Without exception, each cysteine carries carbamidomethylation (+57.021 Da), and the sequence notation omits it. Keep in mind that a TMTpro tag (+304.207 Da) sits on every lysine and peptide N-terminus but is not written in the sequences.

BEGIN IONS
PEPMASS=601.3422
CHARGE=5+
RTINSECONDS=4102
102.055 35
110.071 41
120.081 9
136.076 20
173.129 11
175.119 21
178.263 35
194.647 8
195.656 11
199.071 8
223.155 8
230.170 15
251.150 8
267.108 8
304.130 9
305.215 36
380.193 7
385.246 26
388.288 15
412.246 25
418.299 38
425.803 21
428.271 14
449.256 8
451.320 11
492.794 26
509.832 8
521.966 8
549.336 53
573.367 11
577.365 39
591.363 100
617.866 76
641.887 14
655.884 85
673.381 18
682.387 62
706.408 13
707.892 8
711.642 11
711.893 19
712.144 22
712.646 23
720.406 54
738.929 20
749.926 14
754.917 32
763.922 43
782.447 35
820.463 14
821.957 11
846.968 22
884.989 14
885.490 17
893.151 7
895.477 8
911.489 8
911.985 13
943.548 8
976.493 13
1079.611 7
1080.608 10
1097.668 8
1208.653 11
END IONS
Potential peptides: {"LKN[Ammonia-loss]AYEESLEHLETFKR": "more likely than not, 75%"}
Observed mass: 3001.675 Da
Interpreted peaks:
- y1, 175.119
- y4^2, 428.271
- y5^2, 492.794
- y6, 1097.668
- y6^2, 549.336
- y7^2, 617.866
- y7^3, 412.246
- y8^2, 682.387
- y9^2, 738.929
- y10^2, 782.447
- y10^3, 521.966
- y11^2, 846.968
- y12^2, 911.489
- b1, 418.299
- b2^2, 425.803
- b4^2, 509.832
- b5^2, 591.363
- b6^2, 655.884
- b7^2, 720.406
- b8^2, 763.922
- b9^2, 820.463
- b10^2, 884.989
- y8-18^2, 673.381
- b7-17^2, 711.893
- b8-18^2, 754.917
- internal HL-28, 223.155
- internal HL, 251.150
- internal EH, 267.108
- internal LEH, 380.193
- immonium E, 102.055
- immonium H, 110.071
- immonium F, 120.081
- immonium Y, 136.076
- cleaved tag, 305.215
- b10^2 iso1, 885.490
- y12^2 iso1, 911.985

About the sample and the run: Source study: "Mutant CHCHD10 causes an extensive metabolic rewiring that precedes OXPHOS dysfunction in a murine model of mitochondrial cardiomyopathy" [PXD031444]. The sample originates from Mus musculus. Conditions of this sample: material: heart. Proteins were proteolysed with trypsin. These are HCD spectra acquired on Orbitrap Fusion Lumos.